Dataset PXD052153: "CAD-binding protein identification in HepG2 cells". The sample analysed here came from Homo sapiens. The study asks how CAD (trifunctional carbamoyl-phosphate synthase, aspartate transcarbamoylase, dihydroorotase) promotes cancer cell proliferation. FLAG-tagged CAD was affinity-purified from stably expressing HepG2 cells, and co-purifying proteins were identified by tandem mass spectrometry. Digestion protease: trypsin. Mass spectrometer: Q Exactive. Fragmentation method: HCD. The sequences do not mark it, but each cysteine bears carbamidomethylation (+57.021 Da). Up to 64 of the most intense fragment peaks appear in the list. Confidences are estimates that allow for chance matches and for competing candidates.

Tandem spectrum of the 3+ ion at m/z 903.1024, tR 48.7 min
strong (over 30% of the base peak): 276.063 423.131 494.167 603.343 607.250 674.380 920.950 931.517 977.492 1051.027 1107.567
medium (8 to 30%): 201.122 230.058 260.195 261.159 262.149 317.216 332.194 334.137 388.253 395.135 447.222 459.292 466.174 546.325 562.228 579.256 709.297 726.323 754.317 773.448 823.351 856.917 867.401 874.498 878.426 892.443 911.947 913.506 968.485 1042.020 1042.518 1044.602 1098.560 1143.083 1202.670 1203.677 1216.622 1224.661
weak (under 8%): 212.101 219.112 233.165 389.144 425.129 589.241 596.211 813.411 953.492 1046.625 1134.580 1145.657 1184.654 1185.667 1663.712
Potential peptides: {"CDFALFLGASSENAGTLGTVAGSAAGLK with a sodium ion in place of a proton (+21.982 Da) (unlocalised)": "90%"}
Source protein: Multifunctional protein CAD (CAD, P27708); Residues: 1529-1556; Protein's organism: Homo sapiens
Ion assignments: y11 (931.517), b3 (423.131), y8 (674.380), y21++ (920.950), b2 (276.063), y23++ (1051.027), b4 (494.167), y7 (603.343), y22++ (977.492), y24++ (1107.567), b5 (607.250), y9 (773.448), y10 (874.498), y12 (1044.602), y3 (317.216), y4 (388.253), b6 (754.317), y14 isotope (1203.677), int(DFA) (334.137), y23-NH3++ (1042.518), y19++ (856.917), y14 (1202.670), a5 (579.256), y25++ (1143.083), y20++ (892.443), a3 (395.135), int(FAL) (332.194), y21-H2O++ (911.947), y23-H2O++ (1042.020), y5 (459.292), b7 (867.401), int(DFAL) (447.222), y22-H2O++ (968.485), y6 (546.325), y26++ (1216.622), int(TV) (201.122), y11-H2O (913.506), y2 (260.195), a6 (726.323), int(LF) (261.159), y24-H2O++ (1098.560), a4 (466.174), y18++ (813.411), int(FA) (219.112), b5-H2O (589.241), y13 (1145.657), y14-H2O isotope (1185.667), int(LF-CO) (233.165), y25-NH3++ (1134.580), b16 (1663.712), y14-H2O (1184.654)